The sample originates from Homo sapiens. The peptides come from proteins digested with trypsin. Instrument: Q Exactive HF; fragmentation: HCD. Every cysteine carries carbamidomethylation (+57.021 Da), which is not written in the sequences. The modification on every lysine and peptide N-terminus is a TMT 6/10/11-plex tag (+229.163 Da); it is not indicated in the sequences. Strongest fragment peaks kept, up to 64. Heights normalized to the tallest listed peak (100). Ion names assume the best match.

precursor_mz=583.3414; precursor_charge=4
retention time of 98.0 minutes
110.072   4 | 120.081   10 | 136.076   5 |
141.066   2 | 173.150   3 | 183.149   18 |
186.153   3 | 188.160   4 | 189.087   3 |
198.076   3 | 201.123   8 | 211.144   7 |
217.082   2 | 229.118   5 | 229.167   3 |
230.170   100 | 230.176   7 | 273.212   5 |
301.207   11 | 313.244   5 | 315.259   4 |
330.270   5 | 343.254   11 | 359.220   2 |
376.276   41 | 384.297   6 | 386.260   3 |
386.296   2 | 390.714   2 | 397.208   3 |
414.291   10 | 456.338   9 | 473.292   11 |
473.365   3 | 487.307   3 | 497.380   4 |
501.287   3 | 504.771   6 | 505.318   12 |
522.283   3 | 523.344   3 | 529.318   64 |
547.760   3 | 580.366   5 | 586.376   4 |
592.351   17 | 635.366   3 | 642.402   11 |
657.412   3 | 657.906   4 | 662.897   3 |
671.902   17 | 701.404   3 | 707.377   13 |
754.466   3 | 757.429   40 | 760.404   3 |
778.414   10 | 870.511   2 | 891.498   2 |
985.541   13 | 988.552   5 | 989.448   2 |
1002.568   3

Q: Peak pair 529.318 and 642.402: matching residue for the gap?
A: Taking the difference yields 113.084, in agreement with leucine or isoleucine (L/I), residue mass 113.084.

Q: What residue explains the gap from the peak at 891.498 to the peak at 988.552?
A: A gap of 97.054 fits proline (P), residue mass 97.053.

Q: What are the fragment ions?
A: 376.276 (y1+), 505.318 (y2+), 592.351 (y3+), 707.377 (y4+), 778.414 (y5+), 891.498 (y6+), 988.552 (y7+), 301.207 (b1+), 414.291 (b2+), 529.318 (b3+), 642.402 (b4+), 757.429 (b5+), 870.511 (b6+), 985.541 (b7+), 671.902 (b8++), 487.307 (y2-H2O+), 760.404 (y5-H2O+), 662.897 (b8-H2O++), 273.212 (a1+), 386.296 (a2+), 183.149 (int(PL-CO)), 189.087 (int(SE-CO)), 201.123 (int(LD-CO)), 211.144 (int(PL)), 217.082 (int(SE)), 229.118 (int(LD)), 397.208 (int(PLAD)), 473.292 (int(DK)), 586.376 (int(LDK)), 701.404 (int(DLDK)), 230.170 (tag ion)

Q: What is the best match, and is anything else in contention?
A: ALDIDLDKPLADSEK - very strong, 99%